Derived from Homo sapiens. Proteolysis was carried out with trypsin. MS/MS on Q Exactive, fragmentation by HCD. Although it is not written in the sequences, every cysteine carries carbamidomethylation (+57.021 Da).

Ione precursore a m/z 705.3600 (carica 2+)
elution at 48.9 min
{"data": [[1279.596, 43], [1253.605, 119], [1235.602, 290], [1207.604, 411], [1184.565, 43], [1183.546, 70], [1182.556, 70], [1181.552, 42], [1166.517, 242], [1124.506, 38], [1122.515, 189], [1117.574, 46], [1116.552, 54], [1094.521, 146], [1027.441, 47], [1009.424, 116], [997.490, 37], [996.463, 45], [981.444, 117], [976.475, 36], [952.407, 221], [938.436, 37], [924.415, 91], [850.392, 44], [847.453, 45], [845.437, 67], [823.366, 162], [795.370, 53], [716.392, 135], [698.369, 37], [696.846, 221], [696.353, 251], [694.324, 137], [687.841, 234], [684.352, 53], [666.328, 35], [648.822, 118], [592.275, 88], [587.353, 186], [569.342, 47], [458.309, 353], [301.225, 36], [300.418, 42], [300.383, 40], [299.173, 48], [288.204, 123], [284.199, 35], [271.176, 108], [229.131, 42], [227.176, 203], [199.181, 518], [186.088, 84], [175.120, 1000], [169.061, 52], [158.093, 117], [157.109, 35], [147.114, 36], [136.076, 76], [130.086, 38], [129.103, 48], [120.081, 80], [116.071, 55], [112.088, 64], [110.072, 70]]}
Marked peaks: no assignments
Rank 1: not identified
Neutral mass: 1408.705 Da